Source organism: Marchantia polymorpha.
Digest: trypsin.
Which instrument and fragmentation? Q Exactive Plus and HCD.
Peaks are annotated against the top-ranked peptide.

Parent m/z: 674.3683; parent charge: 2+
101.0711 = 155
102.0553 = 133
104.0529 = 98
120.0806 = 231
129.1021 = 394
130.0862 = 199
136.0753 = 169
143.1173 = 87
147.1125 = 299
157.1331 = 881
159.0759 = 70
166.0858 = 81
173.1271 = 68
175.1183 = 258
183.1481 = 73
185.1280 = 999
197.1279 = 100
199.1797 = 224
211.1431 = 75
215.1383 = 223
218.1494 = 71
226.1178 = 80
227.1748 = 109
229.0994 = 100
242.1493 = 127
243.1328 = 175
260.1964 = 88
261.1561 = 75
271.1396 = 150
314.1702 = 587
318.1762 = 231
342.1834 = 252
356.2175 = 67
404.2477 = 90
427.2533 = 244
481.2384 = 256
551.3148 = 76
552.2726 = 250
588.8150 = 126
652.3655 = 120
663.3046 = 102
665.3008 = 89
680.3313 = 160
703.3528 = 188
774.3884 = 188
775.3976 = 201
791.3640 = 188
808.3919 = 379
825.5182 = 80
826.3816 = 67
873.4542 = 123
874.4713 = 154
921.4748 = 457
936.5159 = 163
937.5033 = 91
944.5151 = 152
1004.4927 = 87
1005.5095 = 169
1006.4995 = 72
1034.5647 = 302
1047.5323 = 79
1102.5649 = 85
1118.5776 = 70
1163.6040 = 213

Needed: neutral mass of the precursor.
The value is 1346.722 Da, the product of (m/z − 1.00728) and 2.

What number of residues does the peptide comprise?
12 residues.

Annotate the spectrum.
immonium Q: 101.0711
immonium E: 102.0553
y1-H2O: 129.1021
y1-NH3: 130.0862
immonium Y: 136.0753
y1: 147.1125
a2: 157.1331
b2: 185.1280
internal-LL-CO: 199.1797
internal-LE-CO: 215.1383
internal-LL: 227.1748
internal-LQ: 242.1493
internal-LE: 243.1328
y2: 261.1561
b3: 314.1702
y3: 318.1762
internal-LEL: 356.2175
b4: 427.2533
y4: 481.2384
y5: 552.2726
y6-NH3: 663.3046
y6: 680.3313
y7-NH3: 791.3640
y7: 808.3919
y8: 921.4748
y9: 1034.5647
y10: 1163.6040

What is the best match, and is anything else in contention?
1. ALELLQQAYGNK	99%

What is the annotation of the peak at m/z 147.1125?
m/z 147.1125 is y1: the last residue (K), charge 1+.